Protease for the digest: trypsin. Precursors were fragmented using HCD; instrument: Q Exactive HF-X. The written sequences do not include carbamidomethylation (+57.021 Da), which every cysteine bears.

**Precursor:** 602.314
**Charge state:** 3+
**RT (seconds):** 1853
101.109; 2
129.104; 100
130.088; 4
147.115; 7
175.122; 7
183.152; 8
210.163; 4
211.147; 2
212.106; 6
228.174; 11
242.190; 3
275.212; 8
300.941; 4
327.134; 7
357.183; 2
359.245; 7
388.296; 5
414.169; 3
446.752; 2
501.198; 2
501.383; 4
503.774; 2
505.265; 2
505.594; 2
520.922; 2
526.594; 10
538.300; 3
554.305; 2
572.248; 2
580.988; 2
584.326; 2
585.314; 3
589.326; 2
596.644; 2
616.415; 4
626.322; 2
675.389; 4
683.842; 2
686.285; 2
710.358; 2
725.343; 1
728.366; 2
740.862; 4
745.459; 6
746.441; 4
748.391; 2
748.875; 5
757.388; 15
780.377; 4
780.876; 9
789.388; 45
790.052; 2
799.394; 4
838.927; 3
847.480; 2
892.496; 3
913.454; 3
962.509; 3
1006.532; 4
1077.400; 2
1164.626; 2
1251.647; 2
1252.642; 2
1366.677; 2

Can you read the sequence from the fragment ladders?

The precursor at m/z 602.314, charge 3+, has a neutral mass of 1803.920 Da.

y-ion ladder, read starting at the C-terminus, from H2O plus a proton (19.018):
y1 147.115: +128.097 = K
y2 275.212: +128.097 = K
y3 388.296: +113.084 = L/I
y4 501.383: +113.087 = L/I
y5 616.415: +115.032 = D
y6 745.459: +129.044 = E
y7 892.496: +147.037 = M(+15.99)
y8 1006.532: +114.036 = N
y ion 1251.647: +245.115 = a gap, left open
y ion 1366.677: +115.030 = D
Delta mass, final y ion to intact peptide (MH+): 438.25 = a gap, left open

b series, reading in from the N-terminus, initial value a proton (1.007):
b2 228.174: +227.167 = a gap (could be K + V, in either order)
b ion 554.305: +326.131 = a gap consistent with Y + Y
b ion 728.366: +174.061 = a gap consistent with S + S
b ion 799.394: +71.028 = A
b ion 913.454: +114.060 = N

Across the two ladders, b 228.174 to the complement of y 1366.677: 211.08 = a gap (could be N + P, in either order)

Sequence with mass gaps: [227.167 Da][211.08 Da]D[174.061 Da]ANM(+15.99)EDLLKK. Read L as L or I.

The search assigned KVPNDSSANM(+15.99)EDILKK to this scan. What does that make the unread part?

227.167 Da is KV, whose residues add up to 227.163.
211.08 Da is PN, whose residues add up to 211.096.
174.061 Da is SS, whose residues add up to 174.064.
Peptide mass: 1803.904 Da (calculated).

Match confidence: 90%
Annotation:
| m/z | ion |
|---|---|
| 147.115 | y1 +K |
| 275.212 | y2 +K |
| 388.296 | y3 +L |
| 501.383 | y4 +I |
| 616.415 | y5 +D |
| 745.459 | y6 +E |
| 892.496 | y7 +M(+15.99) |
| 446.752 | y7(2+) |
| 1006.532 | y8 +N |
| 503.774 | y8(2+) |
| 1164.626 | y10 +SA |
| 1251.647 | y11 +S |
| 626.322 | y11(2+) |
| 1366.677 | y12 +D |
| 683.842 | y12(2+) |
| 740.862 | y13(2+) +N |
| 789.388 | y14(2+) +P |
| 526.594 | y14(3+) |
| 838.927 | y15(2+) +V |
| 228.174 | b2 +KV |
| 554.305 | b5 +PND |
| 728.366 | b7 +SS |
| 799.394 | b8 +A |
| 913.454 | b9 +N |
| 129.104 | y1-H2O |
| 130.088 | y1-NH3 |
| 757.388 | y14-CH4SO(2+) |
| 780.377 | y14-H2O(2+) |
| 780.876 | y14-NH3(2+) |
| 210.163 | b2-H2O |
| 211.147 | b2-NH3 |
| 710.358 | b7-H2O |
| 101.109 | a1 |
| 580.988 | parent-CH4SO(3+) |
| 596.644 | parent-NH3(3+) |
| 327.134 | int. PND |
| 414.169 | int. PNDS |
| 501.198 | int. PNDSS |
| 1252.642 | y11+i |
Likely co-fragmented peptide: GALDTAGVTDRK, charge 2, m/z 602.33; its peaks: b4 357.183, y6 675.389, y8 847.480, y9 962.509